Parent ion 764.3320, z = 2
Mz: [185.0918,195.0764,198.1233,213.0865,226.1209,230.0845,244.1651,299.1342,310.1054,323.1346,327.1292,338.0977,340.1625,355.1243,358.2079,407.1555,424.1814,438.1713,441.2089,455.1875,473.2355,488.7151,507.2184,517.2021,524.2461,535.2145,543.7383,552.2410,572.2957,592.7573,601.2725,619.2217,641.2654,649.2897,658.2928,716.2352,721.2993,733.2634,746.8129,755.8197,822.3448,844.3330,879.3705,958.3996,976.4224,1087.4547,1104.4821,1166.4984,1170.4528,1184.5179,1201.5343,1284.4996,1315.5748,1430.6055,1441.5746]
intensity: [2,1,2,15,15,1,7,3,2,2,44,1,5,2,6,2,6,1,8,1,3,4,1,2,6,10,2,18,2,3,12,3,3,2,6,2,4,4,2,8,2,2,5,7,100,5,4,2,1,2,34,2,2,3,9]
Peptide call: PDNPQPGTC[Methylthio]VDNPK
Confidence: high
PTMs: methylthio (MMTS) blocking on C9 | Molecular formula: C62H98N18O23S2 | Calculated monoisotopic mass: 1526.6494 Da | Mass error: +0.1 ppm | Explained intensity: 83% | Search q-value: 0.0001 | Order taken from the database: C9-V10, P13-K14
Matched peaks: a2 = 185.0918 | b2-H2O = 195.0764 | b2 = 213.0865 | y2 = 244.1651 | a3 = 299.1342 | b3-NH3 = 310.1054 | b3 = 327.1292 | internal NPQ = 340.1625 | y3 = 358.2079 | b4-NH3 = 407.1555 | b4 = 424.1814 | internal DNPQ = 455.1875 | y4 = 473.2355 | y9²⁺ = 488.7151 | a5 = 524.2461 | b5-NH3 = 535.2145 | y10-H2O²⁺ = 543.7383 | b5 = 552.2410 | y11-NH3²⁺ = 592.7573 | y11²⁺ = 601.2725 | internal PGTC[Methylthio]VD = 619.2217 | b6 = 649.2897 | y12²⁺ = 658.2928 | y6 = 721.2993 | prec-NH3²⁺ = 755.8197 | y7 = 822.3448 | y8 = 879.3705 | y9 = 976.4224 | y10-NH3 = 1087.4547 | y10 = 1104.4821 | b11 = 1170.4528 | y11 = 1201.5343 | b12 = 1284.4996 | y12 = 1315.5748 | y13 = 1430.6055

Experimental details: Cleavage enzyme: trypsin. Run on LTQ Orbitrap Elite.